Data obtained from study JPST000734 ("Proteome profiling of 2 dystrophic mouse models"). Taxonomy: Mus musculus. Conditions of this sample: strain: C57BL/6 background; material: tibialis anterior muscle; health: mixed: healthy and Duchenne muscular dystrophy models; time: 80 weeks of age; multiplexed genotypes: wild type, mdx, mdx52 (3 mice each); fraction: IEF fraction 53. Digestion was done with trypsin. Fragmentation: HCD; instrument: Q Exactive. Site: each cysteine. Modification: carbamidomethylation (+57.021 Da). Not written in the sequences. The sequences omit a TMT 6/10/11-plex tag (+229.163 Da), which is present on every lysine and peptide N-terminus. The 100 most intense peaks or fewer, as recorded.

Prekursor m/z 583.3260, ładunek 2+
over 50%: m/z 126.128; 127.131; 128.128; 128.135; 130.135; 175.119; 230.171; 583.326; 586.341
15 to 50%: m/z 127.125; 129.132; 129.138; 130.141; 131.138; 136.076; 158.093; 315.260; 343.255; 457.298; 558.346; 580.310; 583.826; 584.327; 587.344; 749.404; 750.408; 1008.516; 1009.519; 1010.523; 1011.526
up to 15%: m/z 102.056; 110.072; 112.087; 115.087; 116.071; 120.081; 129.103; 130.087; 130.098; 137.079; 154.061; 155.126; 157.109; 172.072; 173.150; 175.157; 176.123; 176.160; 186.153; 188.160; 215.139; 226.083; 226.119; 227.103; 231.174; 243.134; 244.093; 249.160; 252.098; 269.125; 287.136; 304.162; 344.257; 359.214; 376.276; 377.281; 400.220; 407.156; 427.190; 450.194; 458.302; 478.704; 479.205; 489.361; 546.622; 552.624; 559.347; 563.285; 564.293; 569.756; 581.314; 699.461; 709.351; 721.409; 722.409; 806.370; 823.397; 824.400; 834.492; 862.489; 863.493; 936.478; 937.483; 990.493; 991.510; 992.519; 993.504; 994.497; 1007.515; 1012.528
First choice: INEYLER
Estimated confidence: 0.99
Molecular formula: C49[13C]4H85N12[15N]O16
Calculated mass: 1164.6342 Da
Protein match: Calpain-7 (Capn7, Q9R1S8)
Order not fixed by the main ion series: none
Assignments:
102.06  immonium E
112.09  immonium R-NH3
126.13  reporter ion
127.13  reporter ion
127.13  reporter ion
128.13  reporter ion
128.14  reporter ion
129.13  reporter ion
129.14  reporter ion
130.14  reporter ion
130.14  reporter ion
131.14  reporter ion
136.08  immonium Y
137.08  immonium Y isotope
157.11  y1-H2O
158.09  y1-NH3
175.12  y1
176.12  y1 isotope
215.14  internal LE-CO
226.08  internal NE-H2O
230.17  cleaved tag
231.17  cleaved tag isotope
243.13  internal LE
244.09  internal NE
287.14  y2-NH3
304.16  y2
315.26  a1
343.26  b1
344.26  b1 isotope
400.22  y3-NH3
407.16  internal NEY
457.30  b2
458.30  b2 isotope
558.35  a3
559.35  a3 isotope
563.29  y4-NH3
564.29  y4-NH3 isotope
580.31  y4
581.31  y4 isotope
583.33  precursor++
583.83  precursor++ isotope
584.33  precursor++ 2nd isotope
586.34  b3
587.34  b3 isotope
709.35  y5
721.41  a4
722.41  a4 isotope
749.40  b4
750.41  b4 isotope
806.37  y6-NH3
823.40  y6
824.40  y6 isotope
834.49  a5
862.49  b5
863.49  b5 isotope